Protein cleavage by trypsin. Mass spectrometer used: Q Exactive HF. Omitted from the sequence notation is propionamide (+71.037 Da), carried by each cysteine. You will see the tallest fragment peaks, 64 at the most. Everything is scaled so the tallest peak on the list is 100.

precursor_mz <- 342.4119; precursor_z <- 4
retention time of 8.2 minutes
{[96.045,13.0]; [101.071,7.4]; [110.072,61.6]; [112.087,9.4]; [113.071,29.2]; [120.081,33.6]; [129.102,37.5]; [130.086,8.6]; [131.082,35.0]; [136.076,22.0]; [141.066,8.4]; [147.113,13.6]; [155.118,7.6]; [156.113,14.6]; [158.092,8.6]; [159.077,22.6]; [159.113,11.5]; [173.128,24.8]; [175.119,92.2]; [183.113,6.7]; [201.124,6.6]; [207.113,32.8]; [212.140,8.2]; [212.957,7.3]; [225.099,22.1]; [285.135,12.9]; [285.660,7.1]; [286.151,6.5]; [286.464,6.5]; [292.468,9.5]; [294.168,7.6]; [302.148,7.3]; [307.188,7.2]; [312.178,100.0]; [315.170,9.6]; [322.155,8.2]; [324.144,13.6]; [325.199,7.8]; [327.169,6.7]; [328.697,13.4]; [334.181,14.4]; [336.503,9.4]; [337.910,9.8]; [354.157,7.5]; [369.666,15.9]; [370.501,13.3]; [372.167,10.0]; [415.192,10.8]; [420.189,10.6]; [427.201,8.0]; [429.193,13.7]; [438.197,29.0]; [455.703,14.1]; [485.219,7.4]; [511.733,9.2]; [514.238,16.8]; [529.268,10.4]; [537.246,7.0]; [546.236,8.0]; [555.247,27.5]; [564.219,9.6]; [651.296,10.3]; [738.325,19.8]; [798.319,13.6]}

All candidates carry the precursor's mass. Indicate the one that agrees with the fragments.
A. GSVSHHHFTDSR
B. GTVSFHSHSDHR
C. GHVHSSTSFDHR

Choice B (GTVSFHSHSDHR). Matched b and y ions by option: 1 for A, 14 for B and 4 for C.

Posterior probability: 99%
What each peak is:
imm(H): 110.072
imm(R-NH3): 112.087
imm(F): 120.081
a2: 131.082
b2-H2O: 141.066
y1-NH3: 158.092
b2: 159.077
internal-TV-CO: 173.128
y1: 175.119
internal-TV-H2O: 183.113
internal-TV: 201.124
internal-HS: 225.099
b8^3: 285.135
y7^3: 292.468
y2-H2O: 294.168
y2: 312.178
b4-H2O: 327.169
parent-H2O^4: 337.910
internal-SFH-H2O: 354.157
y6^2: 369.666
y9^3: 370.501
internal-SFH: 372.167
y3: 427.201
y7-H2O^2: 429.193
y7^2: 438.197
y8^2: 511.733
y4: 514.238
y9-H2O^2: 546.236
y9^2: 555.247
y5: 651.296
y6: 738.325